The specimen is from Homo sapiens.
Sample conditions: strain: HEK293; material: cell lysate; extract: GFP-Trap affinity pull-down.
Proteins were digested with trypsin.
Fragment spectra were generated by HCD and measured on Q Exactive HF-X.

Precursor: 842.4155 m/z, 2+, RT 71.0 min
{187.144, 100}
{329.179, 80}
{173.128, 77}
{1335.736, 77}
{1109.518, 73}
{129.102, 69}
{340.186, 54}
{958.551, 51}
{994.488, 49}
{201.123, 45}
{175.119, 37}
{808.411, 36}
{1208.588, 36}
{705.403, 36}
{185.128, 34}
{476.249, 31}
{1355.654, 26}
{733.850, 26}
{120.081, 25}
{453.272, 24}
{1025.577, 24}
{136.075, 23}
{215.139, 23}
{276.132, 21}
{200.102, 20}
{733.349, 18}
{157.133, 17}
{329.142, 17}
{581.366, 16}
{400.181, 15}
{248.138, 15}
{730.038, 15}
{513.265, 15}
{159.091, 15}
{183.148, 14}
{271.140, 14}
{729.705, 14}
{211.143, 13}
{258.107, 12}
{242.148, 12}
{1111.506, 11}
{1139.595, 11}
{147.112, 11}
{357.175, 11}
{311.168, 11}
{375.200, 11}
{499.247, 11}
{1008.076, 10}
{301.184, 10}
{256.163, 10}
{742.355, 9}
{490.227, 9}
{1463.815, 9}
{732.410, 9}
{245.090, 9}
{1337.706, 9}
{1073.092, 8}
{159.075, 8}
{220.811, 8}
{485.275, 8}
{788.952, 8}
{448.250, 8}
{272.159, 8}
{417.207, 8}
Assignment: SIQFVDWCPTGFKVG - 99%
Modified residues: none
Precursor error: +2.2 ppm
Explained intensity: 39%
Cleavages seen: 7 of 14
Termini: one end was not made by the enzyme
Ion assignments:
ion	m/z
imm(F)	120.081
imm(W)	159.091
a2	173.128
b2	201.123
a3	301.184
b3-H2O	311.168
b3	329.179
b4	476.249
y7	705.403
y13-H2O^2	733.349
y13-NH3^2	733.850
y13^2	742.355
y8	808.411
y9	994.488
y10	1109.518
y11	1208.588
y12	1355.654